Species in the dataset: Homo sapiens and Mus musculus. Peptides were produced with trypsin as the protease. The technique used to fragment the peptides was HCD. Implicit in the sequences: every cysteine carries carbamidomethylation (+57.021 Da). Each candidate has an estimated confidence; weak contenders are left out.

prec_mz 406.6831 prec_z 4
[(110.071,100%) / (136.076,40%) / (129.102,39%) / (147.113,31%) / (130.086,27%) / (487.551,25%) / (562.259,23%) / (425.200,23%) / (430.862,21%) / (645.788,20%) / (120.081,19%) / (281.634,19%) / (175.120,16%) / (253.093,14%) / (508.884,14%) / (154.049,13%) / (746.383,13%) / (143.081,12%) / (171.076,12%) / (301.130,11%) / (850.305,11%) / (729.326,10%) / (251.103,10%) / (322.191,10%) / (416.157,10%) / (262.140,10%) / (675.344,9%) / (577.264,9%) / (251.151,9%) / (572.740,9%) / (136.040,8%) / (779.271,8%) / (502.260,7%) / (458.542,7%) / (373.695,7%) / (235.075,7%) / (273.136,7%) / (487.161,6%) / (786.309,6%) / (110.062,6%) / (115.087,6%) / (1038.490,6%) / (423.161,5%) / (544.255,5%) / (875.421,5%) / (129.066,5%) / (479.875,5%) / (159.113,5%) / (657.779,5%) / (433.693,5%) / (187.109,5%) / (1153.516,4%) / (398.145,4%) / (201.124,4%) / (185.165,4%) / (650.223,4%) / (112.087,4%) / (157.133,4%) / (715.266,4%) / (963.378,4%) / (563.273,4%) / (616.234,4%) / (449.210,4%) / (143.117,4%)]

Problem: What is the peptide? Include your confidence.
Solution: VSM(+15.99)HDYEALHYDK [0.99]

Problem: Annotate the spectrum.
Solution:
147.113 y1
262.140 y2
425.200 y3
562.259 y4
281.634 y4²⁺
675.344 y5
746.383 y6
373.695 y6²⁺
875.421 y7
1038.490 y8
1153.516 y9
577.264 y9²⁺
645.788 y10²⁺
430.862 y10³⁺
479.875 y11³⁺
508.884 y12³⁺
187.109 b2
129.102 y1-H2O
130.086 y1-NH3
544.255 y4-H2O
159.113 a2
235.075 int(SM(+15.99))
251.151 int(LH)
253.093 int(HD)
273.136 int(HY-CO)
301.130 int(HY)
416.157 int(HDY)
487.161 int(SM(+15.99)HD)
110.071 immonium H
136.076 immonium Y

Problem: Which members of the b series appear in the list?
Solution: b2.

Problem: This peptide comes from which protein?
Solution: Diacylglycerol kinase zeta (DGKZ, Q13574, Homo sapiens), residues 651 to 663 (not unique: other genes encoding it, 1).